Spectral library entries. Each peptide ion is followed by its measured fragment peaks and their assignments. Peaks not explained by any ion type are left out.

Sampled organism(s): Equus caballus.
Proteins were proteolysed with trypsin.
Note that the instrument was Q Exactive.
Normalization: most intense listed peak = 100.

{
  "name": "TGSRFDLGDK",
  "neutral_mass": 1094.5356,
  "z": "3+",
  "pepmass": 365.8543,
  "mzs": [101.108, 112.088, 120.081, 129.103, 130.087, 131.082, 147.113, 159.077, 193.098, 262.140, 301.163, 319.162, 432.246, 469.241, 497.752, 506.237, 664.302],
  "intensities": [5, 10, 51, 100, 65, 9, 58, 9, 23, 13, 7, 17, 13, 5, 20, 12, 3],
  "annotation": ["imm(K)", "imm(R-NH3)", "imm(F)", "y1-H2O", "y1-NH3", "a2", "y1", "b2", "b4-NH3(2+)", "y2", "internal GSR", "y3", "y4", "y8(2+)", "y9(2+)", "internal SRFD", "b6"]
}
ID confidence: 0.99

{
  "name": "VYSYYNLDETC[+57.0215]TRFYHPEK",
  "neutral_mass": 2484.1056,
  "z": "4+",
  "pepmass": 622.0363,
  "mzs": [102.056, 110.072, 120.081, 129.103, 130.087, 136.076, 147.113, 199.108, 200.140, 203.103, 223.108, 227.103, 228.135, 231.098, 233.092, 235.120, 235.144, 251.103, 258.146, 263.139, 276.156, 278.114, 299.140, 327.134, 332.161, 350.171, 355.198, 373.209, 396.156, 414.166, 485.239, 492.257, 495.225, 510.269, 513.235, 669.817, 725.335, 734.338, 791.853, 848.396, 905.417, 978.438, 986.948],
  "intensities": [3, 15, 3, 9, 4, 100, 10, 7, 3, 2, 29, 12, 1, 2, 3, 2, 21, 7, 4, 9, 5, 6, 3, 2, 6, 4, 3, 31, 4, 2, 1, 2, 3, 1, 1, 4, 2, 6, 7, 3, 3, 1, 2],
  "annotation": ["imm(E)", "imm(H)", "imm(F)", "y1-H2O", "y1-NH3", "imm(Y)", "y1", "internal PE-CO", "internal NL-CO", "internal ET-CO", "internal YS-CO", "internal PE", "internal NL", "internal ET", "internal YS-H2O", "internal HP", "a2", "internal YS", "y2-H2O", "b2", "y2", "internal YN", "internal YY-CO", "internal YY", "b3-H2O", "b3", "y3-H2O", "y3", "internal YSY-H2O", "internal YSY", "a4", "y4-H2O", "b4-H2O", "y4", "b4", "y10(2+)", "y11-H2O(2+)", "y11(2+)", "y12(2+)", "y13(2+)", "y14(2+)", "y15-NH3(2+)", "y15(2+)"]
}
ID confidence: 0.99

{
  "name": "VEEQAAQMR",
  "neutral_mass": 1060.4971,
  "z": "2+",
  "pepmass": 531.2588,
  "mzs": [102.056, 158.093, 175.119, 201.124, 229.119, 306.160, 505.257, 576.292, 687.324, 704.353, 833.395],
  "intensities": [43, 13, 37, 100, 64, 34, 51, 70, 14, 50, 71],
  "annotation": ["imm(E)", "y1-NH3", "y1", "a2", "b2", "y2", "y4", "y5", "y6-NH3", "y6", "y7"]
}
ID confidence: 0.99

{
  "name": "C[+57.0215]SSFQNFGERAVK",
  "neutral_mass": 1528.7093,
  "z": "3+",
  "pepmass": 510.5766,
  "mzs": [101.071, 102.055, 112.087, 120.081, 129.102, 130.086, 133.043, 147.112, 220.074, 230.058, 246.180, 248.069, 300.190, 317.091, 335.100, 343.171, 403.729, 464.158, 473.318, 515.773, 516.266, 641.376, 659.381, 806.451, 903.469, 920.491, 1031.528, 1048.548],
  "intensities": [18, 4, 2, 100, 19, 18, 31, 19, 19, 4, 3, 8, 4, 12, 6, 4, 3, 3, 5, 2, 6, 2, 24, 11, 5, 14, 7, 4],
  "annotation": ["imm(Q)", "imm(E)", "imm(R-NH3)", "imm(F)", "y1-H2O", "y1-NH3", "a1", "y1", "a2", "b2-H2O", "y2", "b2", "y3-NH3", "b3-H2O", "b3", "internal GER", "y7(2+)", "b4-H2O", "y4", "y9-H2O(2+)", "y9-NH3(2+)", "y6-H2O", "y6", "y7", "y8-NH3", "y8", "y9-NH3", "y9"]
}
ID confidence: 0.99